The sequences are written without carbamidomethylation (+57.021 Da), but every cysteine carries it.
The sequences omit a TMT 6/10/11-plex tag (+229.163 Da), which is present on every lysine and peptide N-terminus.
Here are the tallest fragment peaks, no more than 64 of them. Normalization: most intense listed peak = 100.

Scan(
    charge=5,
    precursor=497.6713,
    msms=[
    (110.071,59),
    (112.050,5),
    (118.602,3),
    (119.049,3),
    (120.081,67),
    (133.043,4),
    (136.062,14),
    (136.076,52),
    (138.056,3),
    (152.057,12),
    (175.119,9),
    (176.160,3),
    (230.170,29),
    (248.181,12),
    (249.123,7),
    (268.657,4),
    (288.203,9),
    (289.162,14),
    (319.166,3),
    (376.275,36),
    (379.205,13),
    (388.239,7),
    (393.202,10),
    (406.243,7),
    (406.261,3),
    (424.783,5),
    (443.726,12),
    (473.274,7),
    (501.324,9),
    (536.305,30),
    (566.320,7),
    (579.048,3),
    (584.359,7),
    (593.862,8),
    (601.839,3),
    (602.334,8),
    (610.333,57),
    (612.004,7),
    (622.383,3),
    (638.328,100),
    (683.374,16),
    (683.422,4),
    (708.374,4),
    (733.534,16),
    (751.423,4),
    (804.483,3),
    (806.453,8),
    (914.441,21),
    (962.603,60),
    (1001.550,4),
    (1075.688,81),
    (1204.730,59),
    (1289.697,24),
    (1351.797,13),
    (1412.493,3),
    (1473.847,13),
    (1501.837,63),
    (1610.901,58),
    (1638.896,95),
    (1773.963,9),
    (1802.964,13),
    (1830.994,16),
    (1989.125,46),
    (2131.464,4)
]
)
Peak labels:
mz,ion
376.275,y1 +K
536.305,y2 +C
268.657,y2²⁺
683.374,y3 +F
602.334,b4
622.383,b7²⁺ +KQR
1501.837,b9 +EE
751.423,b9²⁺
1638.896,b10 +H
1473.847,a9
1610.901,a10
110.071,imm H
120.081,imm F
133.043,imm C(cam)
136.076,imm Y
230.170,whole tag
Assignment: GLSDKQREEHYFCK
Conf.: 0.99
Modified residues: only the fixed ones; Precursor error: +0.1 ppm; Bonds covered: 7 of 13; Protein match: ADP-ribose glycohydrolase MACROD1 (MACROD1, Q9BQ69); Location: 104-117; Organism: Homo sapiens

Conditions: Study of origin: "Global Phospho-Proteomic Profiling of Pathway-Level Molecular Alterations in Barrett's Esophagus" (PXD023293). Source species: Homo sapiens. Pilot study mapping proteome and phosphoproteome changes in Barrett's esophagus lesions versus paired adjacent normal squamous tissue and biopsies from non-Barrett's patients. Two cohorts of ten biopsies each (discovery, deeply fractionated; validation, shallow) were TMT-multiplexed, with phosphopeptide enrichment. Enzyme used for proteolysis: trypsin. Instrument: Q Exactive HF-X. Peaks come from MaxQuant's processed lists, in which most multiply charged fragments are given as 1+.